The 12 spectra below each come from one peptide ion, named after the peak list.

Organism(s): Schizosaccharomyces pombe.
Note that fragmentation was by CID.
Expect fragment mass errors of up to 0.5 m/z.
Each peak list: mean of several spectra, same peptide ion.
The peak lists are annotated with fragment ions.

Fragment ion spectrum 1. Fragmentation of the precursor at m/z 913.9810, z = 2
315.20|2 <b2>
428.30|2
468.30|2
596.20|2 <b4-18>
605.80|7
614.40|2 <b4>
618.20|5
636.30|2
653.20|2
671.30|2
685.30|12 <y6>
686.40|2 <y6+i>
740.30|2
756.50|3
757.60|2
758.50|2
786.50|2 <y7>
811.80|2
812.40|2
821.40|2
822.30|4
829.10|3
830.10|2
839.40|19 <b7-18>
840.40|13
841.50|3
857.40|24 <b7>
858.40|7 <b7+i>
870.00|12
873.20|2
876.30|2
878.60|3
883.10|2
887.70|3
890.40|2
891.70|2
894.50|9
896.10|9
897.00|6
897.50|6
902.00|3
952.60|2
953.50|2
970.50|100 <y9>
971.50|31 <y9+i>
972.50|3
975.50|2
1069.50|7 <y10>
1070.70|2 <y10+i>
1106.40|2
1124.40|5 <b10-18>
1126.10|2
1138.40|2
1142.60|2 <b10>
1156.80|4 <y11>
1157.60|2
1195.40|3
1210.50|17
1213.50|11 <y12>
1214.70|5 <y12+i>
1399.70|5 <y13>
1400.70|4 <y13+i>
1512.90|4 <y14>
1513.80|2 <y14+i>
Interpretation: WQLWGSVPSTPVNTVR
Confidence: almost certain
Bonds covered: 8 of 15 | Taxon: Schizosaccharomyces pombe | Residues the ladder does not order: W1-Q2, P8-S9, P11-R16

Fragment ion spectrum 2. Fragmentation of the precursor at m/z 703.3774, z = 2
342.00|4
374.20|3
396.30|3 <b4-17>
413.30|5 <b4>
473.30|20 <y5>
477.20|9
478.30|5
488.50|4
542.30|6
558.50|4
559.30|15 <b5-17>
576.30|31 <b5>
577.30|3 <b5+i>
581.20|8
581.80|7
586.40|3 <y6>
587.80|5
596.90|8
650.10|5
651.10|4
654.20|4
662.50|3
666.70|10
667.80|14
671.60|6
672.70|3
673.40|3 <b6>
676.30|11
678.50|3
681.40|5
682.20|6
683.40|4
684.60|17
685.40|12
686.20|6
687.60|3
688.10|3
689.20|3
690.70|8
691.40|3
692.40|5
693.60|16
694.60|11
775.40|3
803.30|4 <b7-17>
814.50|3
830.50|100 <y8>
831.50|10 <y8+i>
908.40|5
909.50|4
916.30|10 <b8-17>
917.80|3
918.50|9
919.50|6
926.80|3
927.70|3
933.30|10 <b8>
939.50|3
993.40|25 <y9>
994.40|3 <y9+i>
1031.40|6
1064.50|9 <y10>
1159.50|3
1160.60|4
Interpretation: VNQAYPFLPATGK
Confidence: almost certain
Bonds covered: 6 of 12 | Taxon: Schizosaccharomyces pombe | Residues the ladder does not order: V1-Q3, P9-K13

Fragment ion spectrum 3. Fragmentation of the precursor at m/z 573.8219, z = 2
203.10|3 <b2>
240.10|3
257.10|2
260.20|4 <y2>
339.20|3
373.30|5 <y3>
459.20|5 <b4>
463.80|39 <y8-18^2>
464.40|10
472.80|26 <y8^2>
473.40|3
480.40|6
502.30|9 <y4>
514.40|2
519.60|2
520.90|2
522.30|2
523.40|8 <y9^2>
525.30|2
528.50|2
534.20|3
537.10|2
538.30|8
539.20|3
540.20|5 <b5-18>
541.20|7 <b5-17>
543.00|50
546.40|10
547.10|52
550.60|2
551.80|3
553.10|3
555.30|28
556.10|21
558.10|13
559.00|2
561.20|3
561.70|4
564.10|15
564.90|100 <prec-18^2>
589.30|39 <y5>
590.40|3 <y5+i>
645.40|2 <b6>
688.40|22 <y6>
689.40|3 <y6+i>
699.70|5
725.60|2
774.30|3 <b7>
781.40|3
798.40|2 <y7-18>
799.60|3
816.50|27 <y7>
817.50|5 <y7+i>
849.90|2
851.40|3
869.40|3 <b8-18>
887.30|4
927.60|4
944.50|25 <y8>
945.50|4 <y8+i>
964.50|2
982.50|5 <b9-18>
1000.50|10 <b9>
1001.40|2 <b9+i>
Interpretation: TTQQVSEILK
Confidence: almost certain
Bonds covered: 9 of 9 | Taxon: Schizosaccharomyces pombe | Residues the ladder does not order: none

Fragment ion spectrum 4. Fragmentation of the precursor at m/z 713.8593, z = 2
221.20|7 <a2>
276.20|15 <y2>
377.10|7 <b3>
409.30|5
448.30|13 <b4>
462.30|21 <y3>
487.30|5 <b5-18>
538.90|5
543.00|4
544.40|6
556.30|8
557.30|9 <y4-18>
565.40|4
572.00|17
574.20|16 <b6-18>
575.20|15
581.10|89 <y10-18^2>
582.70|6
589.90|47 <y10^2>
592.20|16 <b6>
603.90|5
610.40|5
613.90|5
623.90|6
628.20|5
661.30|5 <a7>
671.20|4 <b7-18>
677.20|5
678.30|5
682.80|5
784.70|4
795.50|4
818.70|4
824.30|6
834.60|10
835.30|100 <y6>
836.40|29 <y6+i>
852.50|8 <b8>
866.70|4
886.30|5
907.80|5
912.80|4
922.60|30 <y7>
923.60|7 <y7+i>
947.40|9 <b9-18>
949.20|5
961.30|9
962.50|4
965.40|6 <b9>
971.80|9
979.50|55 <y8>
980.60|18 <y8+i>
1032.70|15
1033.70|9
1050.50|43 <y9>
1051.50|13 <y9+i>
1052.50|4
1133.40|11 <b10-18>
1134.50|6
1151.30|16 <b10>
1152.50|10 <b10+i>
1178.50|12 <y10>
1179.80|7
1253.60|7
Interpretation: TFQAGSPYLWTR
Confidence: almost certain
Bonds covered: 8 of 11 | Taxon: Schizosaccharomyces pombe | Residues the ladder does not order: T1-F2, P7-Y8, T11-R12

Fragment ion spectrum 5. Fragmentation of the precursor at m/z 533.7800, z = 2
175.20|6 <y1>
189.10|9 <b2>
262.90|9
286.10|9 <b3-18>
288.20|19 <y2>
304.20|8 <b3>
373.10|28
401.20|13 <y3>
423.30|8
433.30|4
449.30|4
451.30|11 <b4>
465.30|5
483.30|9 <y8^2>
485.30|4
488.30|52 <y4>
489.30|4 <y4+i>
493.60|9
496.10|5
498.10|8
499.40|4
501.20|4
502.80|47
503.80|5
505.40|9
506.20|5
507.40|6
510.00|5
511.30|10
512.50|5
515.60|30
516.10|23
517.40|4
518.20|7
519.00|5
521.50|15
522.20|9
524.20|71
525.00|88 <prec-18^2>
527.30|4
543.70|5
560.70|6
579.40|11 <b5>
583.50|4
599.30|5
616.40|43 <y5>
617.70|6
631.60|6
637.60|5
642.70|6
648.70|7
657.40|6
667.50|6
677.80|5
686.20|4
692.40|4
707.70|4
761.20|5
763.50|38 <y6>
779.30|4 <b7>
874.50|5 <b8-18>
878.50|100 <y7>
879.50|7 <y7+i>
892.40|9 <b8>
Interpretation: TSDFQSILR
Confidence: almost certain
Bonds covered: 8 of 8 | Taxon: Schizosaccharomyces pombe | Residues the ladder does not order: none

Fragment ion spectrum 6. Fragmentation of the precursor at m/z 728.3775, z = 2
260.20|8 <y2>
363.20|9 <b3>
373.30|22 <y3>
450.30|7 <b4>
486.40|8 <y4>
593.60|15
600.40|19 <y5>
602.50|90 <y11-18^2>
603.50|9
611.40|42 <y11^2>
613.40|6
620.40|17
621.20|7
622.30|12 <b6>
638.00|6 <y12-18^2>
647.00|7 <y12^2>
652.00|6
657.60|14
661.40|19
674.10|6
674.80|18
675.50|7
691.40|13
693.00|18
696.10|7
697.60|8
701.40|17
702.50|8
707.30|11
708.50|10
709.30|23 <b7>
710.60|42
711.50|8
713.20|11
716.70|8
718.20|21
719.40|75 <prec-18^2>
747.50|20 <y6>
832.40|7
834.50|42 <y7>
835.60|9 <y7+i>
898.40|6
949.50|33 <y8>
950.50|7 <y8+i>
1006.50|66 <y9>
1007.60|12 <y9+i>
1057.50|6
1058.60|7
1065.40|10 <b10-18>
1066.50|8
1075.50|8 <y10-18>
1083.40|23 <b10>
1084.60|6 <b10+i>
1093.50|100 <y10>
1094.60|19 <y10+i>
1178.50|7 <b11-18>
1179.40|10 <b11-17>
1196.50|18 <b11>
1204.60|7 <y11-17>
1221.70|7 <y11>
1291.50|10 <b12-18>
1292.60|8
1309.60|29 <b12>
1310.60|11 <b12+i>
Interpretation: YAQSGDSFNILIK
Confidence: almost certain
Bonds covered: 12 of 12 | Taxon: Schizosaccharomyces pombe | Residues the ladder does not order: none

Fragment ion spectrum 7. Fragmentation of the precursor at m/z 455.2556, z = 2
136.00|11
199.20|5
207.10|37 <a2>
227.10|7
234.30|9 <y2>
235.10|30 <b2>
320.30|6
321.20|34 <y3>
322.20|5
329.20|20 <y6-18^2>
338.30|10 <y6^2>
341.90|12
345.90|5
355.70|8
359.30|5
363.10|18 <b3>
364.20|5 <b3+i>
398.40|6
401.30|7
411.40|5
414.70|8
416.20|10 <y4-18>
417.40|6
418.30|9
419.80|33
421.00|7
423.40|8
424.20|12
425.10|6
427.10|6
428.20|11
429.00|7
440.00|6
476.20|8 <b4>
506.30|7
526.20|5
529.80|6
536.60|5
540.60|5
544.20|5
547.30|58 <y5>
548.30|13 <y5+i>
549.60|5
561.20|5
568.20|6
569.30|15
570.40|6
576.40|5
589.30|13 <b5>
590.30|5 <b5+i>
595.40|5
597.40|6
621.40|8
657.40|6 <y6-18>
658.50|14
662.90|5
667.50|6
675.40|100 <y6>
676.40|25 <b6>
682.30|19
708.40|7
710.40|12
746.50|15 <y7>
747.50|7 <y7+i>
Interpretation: YAQILSSK
Confidence: almost certain
Bonds covered: 6 of 7 | Taxon: Schizosaccharomyces pombe | Residues the ladder does not order: S7-K8

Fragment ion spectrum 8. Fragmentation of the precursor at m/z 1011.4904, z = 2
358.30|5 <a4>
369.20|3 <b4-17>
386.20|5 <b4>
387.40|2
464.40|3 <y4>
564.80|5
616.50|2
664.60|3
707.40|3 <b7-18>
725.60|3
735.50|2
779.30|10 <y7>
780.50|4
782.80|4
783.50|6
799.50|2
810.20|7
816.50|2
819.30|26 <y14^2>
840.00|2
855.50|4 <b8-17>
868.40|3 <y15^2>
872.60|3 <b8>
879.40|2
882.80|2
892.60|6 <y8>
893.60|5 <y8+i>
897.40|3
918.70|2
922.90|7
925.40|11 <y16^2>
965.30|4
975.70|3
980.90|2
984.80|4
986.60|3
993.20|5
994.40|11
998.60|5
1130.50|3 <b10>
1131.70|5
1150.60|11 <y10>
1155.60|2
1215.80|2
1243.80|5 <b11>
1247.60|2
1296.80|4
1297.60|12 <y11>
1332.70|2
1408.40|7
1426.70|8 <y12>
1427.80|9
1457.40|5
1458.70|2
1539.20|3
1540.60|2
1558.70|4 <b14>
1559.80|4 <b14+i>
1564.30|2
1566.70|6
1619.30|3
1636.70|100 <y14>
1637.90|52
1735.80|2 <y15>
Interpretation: TANVPIEFEEIDVTGMEK
Confidence: almost certain
Bonds covered: 9 of 17 | Taxon: Schizosaccharomyces pombe | Residues the ladder does not order: T1-A2, P5-I6, D12-T14, G15-K18

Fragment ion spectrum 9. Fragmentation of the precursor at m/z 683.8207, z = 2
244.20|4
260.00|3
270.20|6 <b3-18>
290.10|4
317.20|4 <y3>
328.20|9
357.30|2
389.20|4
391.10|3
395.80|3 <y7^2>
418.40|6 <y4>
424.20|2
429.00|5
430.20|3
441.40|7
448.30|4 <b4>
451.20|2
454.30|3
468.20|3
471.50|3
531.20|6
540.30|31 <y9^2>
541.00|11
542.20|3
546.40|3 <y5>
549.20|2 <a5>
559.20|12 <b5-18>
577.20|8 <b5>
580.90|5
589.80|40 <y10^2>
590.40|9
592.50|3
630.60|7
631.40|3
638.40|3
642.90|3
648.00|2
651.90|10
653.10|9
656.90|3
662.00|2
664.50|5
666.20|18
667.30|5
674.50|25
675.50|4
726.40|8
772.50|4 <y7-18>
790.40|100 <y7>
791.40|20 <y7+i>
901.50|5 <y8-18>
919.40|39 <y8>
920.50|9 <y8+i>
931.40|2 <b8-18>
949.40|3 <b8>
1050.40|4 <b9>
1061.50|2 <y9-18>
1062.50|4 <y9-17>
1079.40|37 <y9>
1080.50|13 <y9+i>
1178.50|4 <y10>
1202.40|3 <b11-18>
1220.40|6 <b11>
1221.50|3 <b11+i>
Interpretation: TSVC[Carbamidomethyl]EPM[Oxidation]QTGLK
Confidence: almost certain
Bonds covered: 8 of 11 | Taxon: Schizosaccharomyces pombe | Residues the ladder does not order: T1-S2, P6-M7, G10-L11

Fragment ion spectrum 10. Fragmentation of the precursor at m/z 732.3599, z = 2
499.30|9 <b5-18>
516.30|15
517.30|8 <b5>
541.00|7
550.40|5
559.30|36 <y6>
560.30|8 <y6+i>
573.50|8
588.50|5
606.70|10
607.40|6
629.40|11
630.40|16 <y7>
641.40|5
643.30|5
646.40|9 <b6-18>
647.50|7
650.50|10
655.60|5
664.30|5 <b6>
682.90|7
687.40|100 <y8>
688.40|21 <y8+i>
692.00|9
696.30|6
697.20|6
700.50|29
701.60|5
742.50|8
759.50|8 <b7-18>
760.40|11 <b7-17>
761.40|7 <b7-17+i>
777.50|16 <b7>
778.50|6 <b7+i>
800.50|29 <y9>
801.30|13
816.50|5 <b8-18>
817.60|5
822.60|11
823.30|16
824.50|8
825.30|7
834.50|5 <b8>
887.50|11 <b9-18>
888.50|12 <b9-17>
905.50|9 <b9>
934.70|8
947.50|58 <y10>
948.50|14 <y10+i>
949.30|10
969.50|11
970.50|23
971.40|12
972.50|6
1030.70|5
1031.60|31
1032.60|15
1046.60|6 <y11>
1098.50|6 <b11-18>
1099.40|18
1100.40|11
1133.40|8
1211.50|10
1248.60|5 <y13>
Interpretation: TNDSVFIGAPNGSGK
Confidence: almost certain
Bonds covered: 7 of 14 | Taxon: Schizosaccharomyces pombe | Residues the ladder does not order: T1-N2, D3-S4, P10-K15

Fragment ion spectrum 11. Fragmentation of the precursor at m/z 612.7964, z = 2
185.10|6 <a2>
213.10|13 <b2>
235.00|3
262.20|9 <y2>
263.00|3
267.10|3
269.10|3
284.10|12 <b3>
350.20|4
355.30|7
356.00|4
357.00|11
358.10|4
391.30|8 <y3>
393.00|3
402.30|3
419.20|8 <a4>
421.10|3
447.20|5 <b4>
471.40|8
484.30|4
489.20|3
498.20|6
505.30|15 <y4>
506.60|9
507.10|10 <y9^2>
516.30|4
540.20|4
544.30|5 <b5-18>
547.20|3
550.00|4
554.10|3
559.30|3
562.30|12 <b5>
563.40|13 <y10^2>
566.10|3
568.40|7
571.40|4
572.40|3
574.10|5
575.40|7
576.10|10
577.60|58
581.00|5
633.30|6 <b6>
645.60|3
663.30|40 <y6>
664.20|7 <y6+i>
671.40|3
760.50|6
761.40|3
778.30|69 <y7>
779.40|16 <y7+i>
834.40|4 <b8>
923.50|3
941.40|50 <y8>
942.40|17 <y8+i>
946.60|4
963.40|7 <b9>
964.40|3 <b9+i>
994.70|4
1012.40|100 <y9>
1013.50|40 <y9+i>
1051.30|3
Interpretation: VLAYDASNESR
Confidence: almost certain
Bonds covered: 9 of 10 | Taxon: Schizosaccharomyces pombe | Residues the ladder does not order: S10-R11

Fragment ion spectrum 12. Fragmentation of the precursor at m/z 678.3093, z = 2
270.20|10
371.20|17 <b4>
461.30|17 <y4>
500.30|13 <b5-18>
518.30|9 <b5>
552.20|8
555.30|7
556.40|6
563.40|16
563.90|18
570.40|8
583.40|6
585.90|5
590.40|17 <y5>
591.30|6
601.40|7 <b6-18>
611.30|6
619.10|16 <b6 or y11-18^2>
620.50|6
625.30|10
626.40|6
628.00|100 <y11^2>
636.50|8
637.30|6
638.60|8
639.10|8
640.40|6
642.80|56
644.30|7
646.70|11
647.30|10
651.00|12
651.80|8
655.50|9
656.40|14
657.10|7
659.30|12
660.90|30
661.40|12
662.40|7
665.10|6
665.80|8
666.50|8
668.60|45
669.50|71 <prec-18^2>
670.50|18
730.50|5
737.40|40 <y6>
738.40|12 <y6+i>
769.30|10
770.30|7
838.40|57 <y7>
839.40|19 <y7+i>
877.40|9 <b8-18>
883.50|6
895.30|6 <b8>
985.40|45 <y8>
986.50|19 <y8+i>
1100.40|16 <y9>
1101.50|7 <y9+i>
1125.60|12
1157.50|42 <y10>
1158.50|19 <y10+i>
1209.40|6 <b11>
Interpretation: TPGDFTFENAEK
Confidence: almost certain
Bonds covered: 9 of 11 | Taxon: Schizosaccharomyces pombe | Residues the ladder does not order: N9-E11